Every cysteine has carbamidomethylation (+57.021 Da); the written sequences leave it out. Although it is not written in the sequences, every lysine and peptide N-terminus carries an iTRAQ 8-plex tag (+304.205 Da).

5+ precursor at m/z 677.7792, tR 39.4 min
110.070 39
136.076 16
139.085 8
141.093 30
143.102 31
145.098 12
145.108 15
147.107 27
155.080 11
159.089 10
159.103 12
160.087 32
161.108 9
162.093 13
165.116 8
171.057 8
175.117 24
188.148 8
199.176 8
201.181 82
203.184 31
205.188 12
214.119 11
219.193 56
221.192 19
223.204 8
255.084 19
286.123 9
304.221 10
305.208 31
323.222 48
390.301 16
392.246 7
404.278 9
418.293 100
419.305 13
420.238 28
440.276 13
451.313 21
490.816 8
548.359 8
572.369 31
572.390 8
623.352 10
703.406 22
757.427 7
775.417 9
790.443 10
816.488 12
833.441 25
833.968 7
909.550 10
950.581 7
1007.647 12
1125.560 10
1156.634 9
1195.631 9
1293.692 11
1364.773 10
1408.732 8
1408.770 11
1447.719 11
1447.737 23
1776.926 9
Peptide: DKGVLQDGEDVLVNVNMVDKER
How sure: very likely, 90%
PTMs: only the fixed ones; Cleavages seen: 7 of 21; Order not shown by the fragments: K2-G3, V4-D7, G8-D10, V11-V13, N14-V15, N16-E21
Assignments: y1 = 175.117; whole tag = 305.208; a1 = 392.246; b1 = 420.238; b10^2+ = 833.441; b3 = 909.550; y7 = 1195.631; b7 = 1364.773; y9 = 1408.732

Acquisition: Organism(s): Mus musculus. Sample details: material: cultured fibroblast cells; time: 24 h treatment; medium: DMEM with 10% fetal bovine serum; mixed in run: normal NIH-3T3 and Ras-transformed NIH-3T3 cells treated with vehicle (DMSO), geldanamycin, PU-H71 or pochoxime A. Digestion: trypsin. Recorded on TripleTOF 5600.